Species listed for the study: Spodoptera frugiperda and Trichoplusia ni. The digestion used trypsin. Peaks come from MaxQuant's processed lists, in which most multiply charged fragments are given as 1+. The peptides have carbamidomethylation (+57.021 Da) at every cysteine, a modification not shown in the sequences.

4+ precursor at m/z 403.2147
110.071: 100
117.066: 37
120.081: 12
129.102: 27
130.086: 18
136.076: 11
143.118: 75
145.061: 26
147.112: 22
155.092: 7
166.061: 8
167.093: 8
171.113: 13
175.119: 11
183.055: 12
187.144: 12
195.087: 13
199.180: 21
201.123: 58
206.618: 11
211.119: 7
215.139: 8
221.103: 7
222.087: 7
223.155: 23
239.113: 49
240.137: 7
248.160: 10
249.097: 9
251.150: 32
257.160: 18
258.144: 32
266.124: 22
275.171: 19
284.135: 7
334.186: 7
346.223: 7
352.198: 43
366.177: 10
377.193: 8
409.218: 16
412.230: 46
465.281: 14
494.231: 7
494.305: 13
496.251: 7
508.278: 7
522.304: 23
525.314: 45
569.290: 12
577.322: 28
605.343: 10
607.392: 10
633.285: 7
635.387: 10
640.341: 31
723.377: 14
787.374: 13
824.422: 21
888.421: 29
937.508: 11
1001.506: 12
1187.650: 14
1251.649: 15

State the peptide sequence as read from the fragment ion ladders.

The neutral mass calculated from the precursor m/z 403.2147 and charge 4+ is 1608.830 Da.

y series, C-terminal end first, starting from the mass of water plus a proton (19.018):
y1 147.112: +128.094 = K
y2 275.171: +128.059 = Q
y3 412.230: +137.059 = H
y4 525.314: +113.084 = L/I
y5 640.341: +115.027 = D
y6 787.374: +147.033 = M(+15.99)
y7 888.421: +101.047 = T
y8 1001.506: +113.085 = L/I
y10 1251.649: +250.143 = tentatively H + L/I, order unknown
Subtract the last y ion from the whole peptide (MH+): 358.19 = an unassigned stretch

Beginning at a proton (1.007), read the b ions from the N-terminus:
b2 145.061: +144.054 = tentatively G + S, order unknown
b3 258.144: +113.083 = L/I
b5 496.251: +238.107 = tentatively H + T, order unknown

b 258.144 plus y 1251.649 differs from the neutral mass plus two protons by 101.05 = T
b 496.251 plus y 1251.649 differs from the neutral mass plus two protons by 137.06 = H
b 496.251 plus y 1001.506 differs from the neutral mass plus two protons by 113.09 = L/I

Reading, N- to C-terminus: <gap 144.054>LTHLLTM(+15.99)DLHQK (unresolved stretches are given as masses). Each L may be isoleucine.

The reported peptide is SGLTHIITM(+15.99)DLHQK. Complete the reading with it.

144.054: SG, 144.053 by calculation
Peptide mass: 1608.829 Da (calculated).

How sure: 0.99
Interpreted peaks: 110.07 is Imm-H, 117.07 is a(2), 129.10 is y(1)-H2O, 130.09 is y(1)-NH3, 145.06 is b(2), 147.11 is y(1), 206.62 is y(3)++, 240.14 is b(3)-H2O, 257.16 is y(2)-H2O, 258.14 is b(3), 275.17 is y(2), 334.19 is internal-LTH-H2O, 352.20 is internal-LTH, 366.18 is internal-DLH, 409.22 is internal-GLTH, 412.23 is y(3), 465.28 is internal-LTHI, 496.25 is b(5), 525.31 is y(4), 640.34 is y(5), 723.38 is y(6)-CH4SO, 787.37 is y(6), 824.42 is y(7)-CH4SO, 888.42 is y(7), 937.51 is y(8)-CH4SO, 1001.51 is y(8), 1187.65 is y(10)-CH4SO, 1251.65 is y(10)